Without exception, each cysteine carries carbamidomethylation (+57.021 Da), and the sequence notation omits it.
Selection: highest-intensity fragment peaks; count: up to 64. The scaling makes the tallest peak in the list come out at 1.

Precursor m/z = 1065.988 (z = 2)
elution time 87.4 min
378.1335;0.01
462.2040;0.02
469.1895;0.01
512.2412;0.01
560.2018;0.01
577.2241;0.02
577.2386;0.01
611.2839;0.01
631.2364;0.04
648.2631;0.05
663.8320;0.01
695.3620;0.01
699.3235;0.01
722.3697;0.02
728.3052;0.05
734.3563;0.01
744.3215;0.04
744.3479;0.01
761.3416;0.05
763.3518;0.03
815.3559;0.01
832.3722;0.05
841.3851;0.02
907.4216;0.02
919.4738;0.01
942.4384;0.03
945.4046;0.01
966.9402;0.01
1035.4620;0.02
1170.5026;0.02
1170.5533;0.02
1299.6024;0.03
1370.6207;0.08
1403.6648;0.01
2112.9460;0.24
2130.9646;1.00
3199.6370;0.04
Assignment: QAFDDAIAELDTLSEDSYK
Posterior probability: 99%
Calculated monoisotopic mass: 2129.9641 Da
Intensity explained: 74%
Fragment ions: precursor 2130.96, y(12) 1370.62, b(7) 761.34, b(6) 648.26, y(6) 728.31, b(8) 832.37, b(6)-NH3 631.24, b(7)-NH3 744.32, y(8) 942.44, y(11) 1299.60, b(5) 577.22, y(7) 841.39, y(10) 1170.55, b(4) 462.20, y(4) 512.24, b(8)-NH3 815.36, b(5)-NH3 560.20, b(13) 1403.66

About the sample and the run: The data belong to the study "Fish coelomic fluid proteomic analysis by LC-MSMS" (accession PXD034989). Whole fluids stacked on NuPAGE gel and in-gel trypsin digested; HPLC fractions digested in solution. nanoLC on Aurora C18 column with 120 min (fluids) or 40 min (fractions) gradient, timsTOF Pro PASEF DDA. Proteins were subjected to digestion with trypsin. Instrument used: timsTOF Pro.